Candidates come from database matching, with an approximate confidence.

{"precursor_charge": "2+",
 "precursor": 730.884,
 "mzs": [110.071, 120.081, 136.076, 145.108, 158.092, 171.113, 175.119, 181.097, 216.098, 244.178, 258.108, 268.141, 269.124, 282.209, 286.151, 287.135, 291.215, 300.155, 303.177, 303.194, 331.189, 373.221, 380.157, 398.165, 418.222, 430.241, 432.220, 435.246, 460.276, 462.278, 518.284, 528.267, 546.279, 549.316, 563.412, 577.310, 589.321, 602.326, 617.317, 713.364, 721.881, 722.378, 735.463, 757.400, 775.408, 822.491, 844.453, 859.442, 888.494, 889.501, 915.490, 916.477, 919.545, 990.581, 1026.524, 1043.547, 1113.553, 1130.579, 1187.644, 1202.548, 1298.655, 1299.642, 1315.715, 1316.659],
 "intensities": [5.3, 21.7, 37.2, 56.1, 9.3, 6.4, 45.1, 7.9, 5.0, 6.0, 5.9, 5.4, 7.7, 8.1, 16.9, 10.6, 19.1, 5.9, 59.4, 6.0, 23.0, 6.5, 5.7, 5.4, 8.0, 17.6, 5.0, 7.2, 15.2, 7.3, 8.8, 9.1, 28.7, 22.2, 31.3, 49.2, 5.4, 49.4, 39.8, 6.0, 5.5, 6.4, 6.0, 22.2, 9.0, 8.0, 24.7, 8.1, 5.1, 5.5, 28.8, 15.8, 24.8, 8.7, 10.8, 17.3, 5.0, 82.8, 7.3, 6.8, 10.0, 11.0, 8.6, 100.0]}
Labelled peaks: 175.119 = y(1), 303.177 = y(2), 432.220 = y(3), 602.326 = y(5), 844.453 = y(7), 915.490 = y(8), 1043.547 = y(9), 1130.579 = y(10), 331.189 = b(1), 418.222 = b(2), 546.279 = b(3), 617.317 = b(4), 859.442 = b(6), 158.092 = y(1)-NH3, 286.151 = y(2)-NH3, 1026.524 = y(9)-NH3, 1113.553 = y(10)-NH3, 528.267 = b(3)-H2O, 303.194 = a(1), 518.284 = a(3), 589.321 = a(4), 721.881 = prec-H2O 2+, 722.378 = prec-NH3 2+, 171.113 = int. GL, 216.098 = int. SQ, 258.108 = int. EQ, 269.124 = int. SQA-H2O, 287.135 = int. SQA, 300.155 = int. LEG, 145.108 = cleaved tag
Sequence: [+144.1021]-WSQALEGLEQR - 0.99
PTMs: an iTRAQ 4-plex tag on the N-terminus; Formula: C61[13C]3H101N18[15N]O20; Monoisotopic mass: 1459.7541 Da; Intensity explained: 53%; Bonds covered: 8 of 10; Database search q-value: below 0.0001; Protein match: Prominin-2 (Prom2, Q3UUY6); Residues: 401-411; Precursor neutral mass: 1459.753 Da

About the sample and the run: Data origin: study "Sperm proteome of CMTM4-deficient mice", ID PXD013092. The sample analysed here came from Mus musculus. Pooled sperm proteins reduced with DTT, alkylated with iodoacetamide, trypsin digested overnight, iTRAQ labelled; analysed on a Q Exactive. The sample: material: sperm; itraq mix: Cmtm4 knockout and wild type. Digestion was done with trypsin. For these measurements the instrument was Q Exactive.